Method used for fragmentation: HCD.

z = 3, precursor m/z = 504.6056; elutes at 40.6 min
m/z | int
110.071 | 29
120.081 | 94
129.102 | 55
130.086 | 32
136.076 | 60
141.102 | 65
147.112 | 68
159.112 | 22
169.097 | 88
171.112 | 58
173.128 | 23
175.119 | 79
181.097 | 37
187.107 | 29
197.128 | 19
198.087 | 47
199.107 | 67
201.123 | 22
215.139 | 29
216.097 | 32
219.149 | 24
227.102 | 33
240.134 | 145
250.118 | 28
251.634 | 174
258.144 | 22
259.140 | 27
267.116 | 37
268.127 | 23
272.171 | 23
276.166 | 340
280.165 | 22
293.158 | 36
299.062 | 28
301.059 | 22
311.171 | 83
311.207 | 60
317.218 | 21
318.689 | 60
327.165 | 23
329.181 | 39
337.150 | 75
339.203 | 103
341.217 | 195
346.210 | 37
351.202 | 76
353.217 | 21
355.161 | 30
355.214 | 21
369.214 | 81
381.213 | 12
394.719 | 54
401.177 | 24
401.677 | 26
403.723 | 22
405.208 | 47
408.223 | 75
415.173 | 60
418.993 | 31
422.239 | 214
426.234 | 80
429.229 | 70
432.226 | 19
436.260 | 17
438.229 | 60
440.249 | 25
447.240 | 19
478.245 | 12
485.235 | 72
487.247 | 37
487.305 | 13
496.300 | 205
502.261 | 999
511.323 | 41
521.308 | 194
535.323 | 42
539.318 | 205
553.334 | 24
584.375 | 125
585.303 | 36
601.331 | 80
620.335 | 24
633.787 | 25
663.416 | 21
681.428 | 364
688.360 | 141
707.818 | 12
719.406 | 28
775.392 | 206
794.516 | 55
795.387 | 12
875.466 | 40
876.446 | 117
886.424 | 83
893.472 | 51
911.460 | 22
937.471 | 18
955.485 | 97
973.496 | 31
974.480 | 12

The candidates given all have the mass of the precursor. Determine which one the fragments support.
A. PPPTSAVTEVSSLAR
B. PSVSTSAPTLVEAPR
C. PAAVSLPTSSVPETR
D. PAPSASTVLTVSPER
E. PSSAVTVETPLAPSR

C, which is PAAVSLPTSSVPETR.

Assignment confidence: 99%
Annotation:
y1	175.119
y2	276.166
y3	405.208
y4	502.261
y4 2+	251.634
y5	601.331
y6	688.360
y7	775.392
y8	876.446
y9	973.496
y9 2+	487.247
b2	169.097
b3	240.134
b4	339.203
b5	426.234
b6	539.318
y2-NH3	259.140
y4-NH3	485.235
y9-H2O	955.485
y9-H2O 2+	478.245
b5-H2O	408.223
b6-H2O	521.308
b8-H2O	719.406
b10-H2O	893.472
a2	141.102
a4	311.207
a6	511.323
internal VS-CO	159.112
internal AV	171.112
internal SL-CO	173.128
internal PT-H2O	181.097
internal VS	187.107
internal VP	197.128
internal PT	199.107
internal SL	201.123
internal PE	227.102
internal AVS	258.144
internal AAVS	329.181